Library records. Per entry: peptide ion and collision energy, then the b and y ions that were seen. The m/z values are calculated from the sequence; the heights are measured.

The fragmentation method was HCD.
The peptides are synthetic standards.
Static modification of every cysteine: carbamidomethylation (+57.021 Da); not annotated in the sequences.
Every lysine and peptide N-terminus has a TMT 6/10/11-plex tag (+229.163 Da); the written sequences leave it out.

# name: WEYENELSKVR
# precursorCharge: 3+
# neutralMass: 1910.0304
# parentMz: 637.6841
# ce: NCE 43
175.119 0.81 = y1
274.187 0.14 = y2
316.226 0.03 = y3++
359.742 0.05 = y4++
416.250 0.32 = b1
480.806 0.03 = y6++
537.827 0.11 = y7++
545.292 1.00 = b2
602.348 0.05 = y8++
631.445 0.05 = y3
683.880 0.11 = y9++
708.355 0.42 = b3
718.477 0.17 = y4
748.401 0.06 = y10++
831.561 0.11 = y5
837.398 0.39 = b4
868.967 0.06 = b10++
951.441 0.24 = b5
960.604 0.06 = y6
1074.647 0.11 = y7
1080.484 0.13 = b6
1193.568 0.05 = b7
1203.689 0.08 = y8
1366.753 0.05 = y9
1495.795 0.06 = y10

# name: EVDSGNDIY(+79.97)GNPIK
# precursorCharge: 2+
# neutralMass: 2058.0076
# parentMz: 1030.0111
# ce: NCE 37
359.213 0.58 = b1
376.276 1.00 = y1
458.281 0.26 = b2
489.360 0.07 = y2
573.308 0.83 = b3
586.413 1.00 = y3
660.340 0.12 = b4
700.456 0.10 = y4
717.362 0.09 = b5
757.477 0.22 = y5
831.405 0.12 = b6
946.432 0.63 = b7
1000.507 0.09 = y6
1059.516 0.14 = b8
1113.591 0.11 = y7
1228.618 0.03 = y8
1302.545 0.06 = b9
1359.567 0.04 = b10
1399.682 0.02 = y10
1473.610 0.15 = b11
1486.714 0.05 = y11
1601.741 0.02 = y12
1683.746 0.02 = b13

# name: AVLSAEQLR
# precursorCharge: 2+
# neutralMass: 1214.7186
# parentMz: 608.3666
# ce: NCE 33
175.119 1.00 = y1
288.203 0.13 = y2
301.207 0.70 = b1
400.276 0.49 = b2
416.262 0.41 = y3
513.360 0.48 = b3
600.392 0.60 = b4
671.429 0.49 = b5
703.373 0.18 = y6
800.472 0.81 = b6
816.457 0.62 = y7
915.526 0.69 = y8
928.530 0.81 = b7

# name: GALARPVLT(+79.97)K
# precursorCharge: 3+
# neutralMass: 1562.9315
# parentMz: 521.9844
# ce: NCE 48
287.192 0.23 = b1
349.729 0.28 = b5++
358.229 0.82 = b2
376.276 0.52 = y1
385.225 0.03 = y4++
398.256 0.05 = b6++
447.790 0.09 = b7++
471.313 1.00 = b3
504.332 0.05 = b8++
542.350 0.45 = b4
547.320 0.02 = y7++
698.451 0.02 = b5

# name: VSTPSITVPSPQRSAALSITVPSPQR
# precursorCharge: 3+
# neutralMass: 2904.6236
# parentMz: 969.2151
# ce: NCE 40
175.119 0.77 = y1
303.178 0.06 = y2
329.239 0.96 = b1
400.230 0.31 = y3
416.271 0.87 = b2
449.261 0.13 = y8++
487.262 0.04 = y4
517.318 1.00 = b3
584.315 0.79 = y5
683.383 0.41 = y6
701.403 0.67 = b5
741.923 0.07 = y14++
784.431 0.24 = y7
790.454 0.10 = b13++
814.487 0.41 = b6
833.970 0.07 = b14++
854.479 0.16 = y16++
869.488 0.07 = b15++
897.515 0.46 = y8
905.007 0.13 = b16++
915.535 0.63 = b7
946.521 0.46 = y18++
961.549 0.16 = b17++
984.547 0.33 = y9
996.055 0.29 = y19++
1005.065 0.33 = b18++
1014.603 0.40 = b8
1046.579 0.20 = y20++
1061.607 0.14 = b19++
1097.631 0.27 = y10
1103.121 0.30 = y21++
1112.131 0.26 = b20++
1146.637 0.11 = y22++
1161.665 0.10 = b21++
1168.668 0.30 = y11
1195.164 0.77 = y23++
1198.688 0.10 = b10
1239.706 0.29 = y12
1245.687 0.19 = y24++
1253.708 0.04 = b23++
1289.203 0.60 = y25++
1326.738 0.39 = y13
1366.263 0.11 = b25++

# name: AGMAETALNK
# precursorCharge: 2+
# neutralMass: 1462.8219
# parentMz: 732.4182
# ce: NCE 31
301.207 0.56 = b1
358.229 0.28 = b2
376.276 0.54 = y1
489.269 0.68 = b3
490.319 0.66 = y2
560.306 0.45 = b4
603.403 0.52 = y3
674.440 0.57 = y4
689.349 0.93 = b5
775.488 1.00 = y5
790.397 0.57 = b6
861.434 0.79 = b7
904.530 0.58 = y6
974.518 0.72 = b8
975.567 0.80 = y7
1088.561 0.51 = b9
1163.629 0.97 = y9

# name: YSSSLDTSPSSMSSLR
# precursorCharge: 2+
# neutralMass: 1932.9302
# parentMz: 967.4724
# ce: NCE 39
175.119 0.83 = y1
288.203 0.09 = y2
375.235 0.05 = y3
393.234 0.44 = b1
462.267 0.09 = y4
480.266 0.24 = b2
526.756 0.06 = y10++
567.298 0.18 = b3
593.308 0.19 = y5
654.330 0.28 = b4
680.340 0.06 = y6
767.414 0.06 = b5
864.424 0.29 = y8
882.441 0.82 = b6
951.456 0.12 = y9
983.488 0.14 = b7
1052.504 1.00 = y10
1070.520 0.26 = b8
1167.531 0.13 = y11
1541.711 0.10 = y15

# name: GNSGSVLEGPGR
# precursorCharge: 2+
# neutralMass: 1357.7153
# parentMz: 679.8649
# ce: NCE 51
175.119 0.63 = y1
232.140 0.05 = y2
287.192 0.24 = b1
329.193 0.17 = y3
386.215 0.77 = y4
401.235 0.22 = b2
488.267 0.18 = b3
515.257 0.07 = y5
545.288 0.44 = b4
628.341 0.06 = y6
632.320 1.00 = b5
727.410 0.02 = y7
731.389 0.31 = b6
844.473 0.04 = b7
871.463 0.03 = y9
958.495 0.02 = y10
973.515 0.02 = b8

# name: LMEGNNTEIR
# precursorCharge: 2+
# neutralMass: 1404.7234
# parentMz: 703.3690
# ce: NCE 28
175.119 0.36 = y1
288.203 1.00 = y2
343.254 0.38 = b1
417.246 0.02 = y3
474.295 0.17 = b2
518.293 0.02 = y4
603.337 0.22 = b3
632.336 0.02 = y5
660.359 0.03 = b4
746.379 0.02 = y6
774.402 0.06 = b5
803.401 0.20 = y7
888.445 0.06 = b6
932.443 0.09 = y8
989.492 0.05 = b7
1063.484 0.24 = y9
1118.535 0.48 = b8
1231.619 0.12 = b9

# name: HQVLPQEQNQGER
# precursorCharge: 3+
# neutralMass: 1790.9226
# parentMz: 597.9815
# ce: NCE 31
175.119 0.09 = y1
248.147 0.52 = b2++
297.682 1.00 = b3++
354.224 0.33 = b4++
361.183 0.09 = y3
366.175 0.05 = y6++
367.229 0.06 = b1
489.242 0.06 = y4
495.288 0.38 = b2
543.252 0.94 = y9++
594.356 0.72 = b3
599.794 0.13 = y10++
603.284 0.21 = y5
707.440 0.85 = b4
731.343 0.23 = y6
860.386 0.35 = y7
988.444 0.13 = y8
1085.497 0.81 = y9

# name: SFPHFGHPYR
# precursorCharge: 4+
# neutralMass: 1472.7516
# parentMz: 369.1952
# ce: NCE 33
175.119 0.32 = y1
218.121 0.53 = y3++
286.651 0.07 = y4++
305.152 0.01 = y7+++
315.161 0.05 = y5++
317.202 0.39 = b1
337.503 0.02 = y8+++
338.182 0.90 = y2
349.695 0.32 = b4++
388.696 0.05 = y6++
423.229 0.04 = b5++
435.235 0.67 = y3
451.740 0.11 = b6++
457.225 0.09 = y7++
464.271 1.00 = b2
561.323 0.10 = b3
572.294 0.03 = y4
629.315 0.12 = y5
698.382 0.12 = b4
776.384 0.10 = y6
845.451 0.03 = b5
902.472 0.04 = b6

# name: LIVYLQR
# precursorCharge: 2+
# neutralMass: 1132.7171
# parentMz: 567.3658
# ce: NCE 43
175.119 0.82 = y1
303.178 0.08 = y2
343.254 0.75 = b1
416.262 0.10 = y3
456.338 0.78 = b2
555.407 1.00 = b3
579.325 0.09 = y4
678.393 0.13 = y5
718.470 0.43 = b4
791.477 0.19 = y6
831.554 0.04 = b5

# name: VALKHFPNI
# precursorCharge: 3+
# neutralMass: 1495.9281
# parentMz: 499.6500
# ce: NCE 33
246.145 0.08 = y2
329.239 0.02 = b1
343.198 0.39 = y3
400.276 0.02 = b2
435.812 0.32 = b4++
490.266 0.05 = y4
504.342 1.00 = b5++
513.360 0.02 = b3
577.876 0.77 = b6++
683.424 0.04 = b8++

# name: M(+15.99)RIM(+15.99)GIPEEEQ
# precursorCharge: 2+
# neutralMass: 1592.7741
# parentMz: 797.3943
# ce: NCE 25
147.076 0.17 = y1
595.317 0.17 = b8++
631.257 1.00 = y5
659.838 0.33 = b9++
724.360 0.83 = b10++
963.532 0.50 = b6